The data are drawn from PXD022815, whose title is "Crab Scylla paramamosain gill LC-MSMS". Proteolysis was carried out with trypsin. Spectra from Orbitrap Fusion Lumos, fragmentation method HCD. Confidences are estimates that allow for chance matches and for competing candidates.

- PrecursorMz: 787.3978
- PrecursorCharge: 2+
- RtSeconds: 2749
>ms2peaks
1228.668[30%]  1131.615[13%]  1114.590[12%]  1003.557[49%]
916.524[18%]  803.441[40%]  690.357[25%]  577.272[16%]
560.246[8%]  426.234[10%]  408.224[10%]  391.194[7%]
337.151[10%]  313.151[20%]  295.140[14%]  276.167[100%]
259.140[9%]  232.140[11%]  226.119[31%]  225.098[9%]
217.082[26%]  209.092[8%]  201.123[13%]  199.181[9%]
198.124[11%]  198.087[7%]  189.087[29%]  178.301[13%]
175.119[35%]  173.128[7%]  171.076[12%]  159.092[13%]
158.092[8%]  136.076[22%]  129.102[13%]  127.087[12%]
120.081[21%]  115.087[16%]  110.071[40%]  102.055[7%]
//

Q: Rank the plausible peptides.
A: {"SEEPQSIIIWDTR": 0.99}

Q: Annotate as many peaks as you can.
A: 102.055: immonium E | 158.092: y1-NH3 | 159.092: immonium W | 173.128: int(SI-CO) | 175.119: y1 | 189.087: a2 | 198.124: int(PQ-CO) | 201.123: int(SI) | 217.082: b2 | 226.119: int(PQ) | 259.140: y2-NH3 | 276.167: y2 | 295.140: int(PQS-H2O) | 313.151: int(PQS) | 391.194: y3 | 426.234: int(PQSI) | 560.246: y4-NH3 | 577.272: y4 | 690.357: y5 | 803.441: y6 | 916.524: y7 | 1003.557: y8 | 1114.590: y9-NH3 | 1131.615: y9 | 1228.668: y10

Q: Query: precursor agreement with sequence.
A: The calculated m/z is 787.3965, so the error is +1.7 ppm.